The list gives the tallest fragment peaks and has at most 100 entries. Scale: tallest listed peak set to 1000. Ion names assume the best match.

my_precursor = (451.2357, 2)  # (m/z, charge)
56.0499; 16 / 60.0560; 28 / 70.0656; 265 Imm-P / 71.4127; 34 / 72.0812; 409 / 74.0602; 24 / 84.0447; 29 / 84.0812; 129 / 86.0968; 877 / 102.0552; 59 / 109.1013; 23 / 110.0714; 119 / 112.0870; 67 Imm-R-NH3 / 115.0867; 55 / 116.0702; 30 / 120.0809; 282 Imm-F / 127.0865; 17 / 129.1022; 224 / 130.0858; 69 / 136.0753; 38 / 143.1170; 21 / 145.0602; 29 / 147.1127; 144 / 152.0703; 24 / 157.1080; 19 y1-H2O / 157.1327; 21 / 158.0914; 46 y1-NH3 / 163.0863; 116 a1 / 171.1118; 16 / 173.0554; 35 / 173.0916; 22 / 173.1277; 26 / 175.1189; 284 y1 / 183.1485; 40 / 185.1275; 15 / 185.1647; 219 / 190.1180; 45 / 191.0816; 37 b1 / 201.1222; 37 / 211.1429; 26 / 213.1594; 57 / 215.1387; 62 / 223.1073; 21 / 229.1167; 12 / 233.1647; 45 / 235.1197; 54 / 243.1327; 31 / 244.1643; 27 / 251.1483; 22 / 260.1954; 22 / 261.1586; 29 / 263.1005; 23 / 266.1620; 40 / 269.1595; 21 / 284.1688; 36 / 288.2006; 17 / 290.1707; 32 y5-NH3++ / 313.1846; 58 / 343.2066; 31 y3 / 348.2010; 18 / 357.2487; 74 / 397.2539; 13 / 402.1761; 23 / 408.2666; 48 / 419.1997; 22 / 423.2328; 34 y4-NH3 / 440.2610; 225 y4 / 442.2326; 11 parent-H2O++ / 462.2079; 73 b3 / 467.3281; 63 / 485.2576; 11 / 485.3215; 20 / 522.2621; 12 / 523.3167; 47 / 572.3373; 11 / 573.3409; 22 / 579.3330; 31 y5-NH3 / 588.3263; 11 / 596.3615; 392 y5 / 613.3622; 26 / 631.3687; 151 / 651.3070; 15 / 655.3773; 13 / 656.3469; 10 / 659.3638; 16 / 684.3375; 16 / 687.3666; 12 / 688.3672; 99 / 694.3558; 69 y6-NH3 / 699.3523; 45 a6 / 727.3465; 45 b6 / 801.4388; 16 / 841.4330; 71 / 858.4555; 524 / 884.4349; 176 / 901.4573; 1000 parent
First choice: [+43.0058]-FDRPPAR
Est. probability: 80%
Other possibilities: none
Precursor neutral mass: 900.457 Da

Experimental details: Sampled organism(s): Homo sapiens. Sample details: strain: SH-SY5Y; material: cell lysate tryptic digest (pooled, untreated cells); treatment: tyrosinase conversion; dose: tyrosinase:peptide 1:1. The enzyme used for digestion was trypsin. Analysis was carried out on Q Exactive.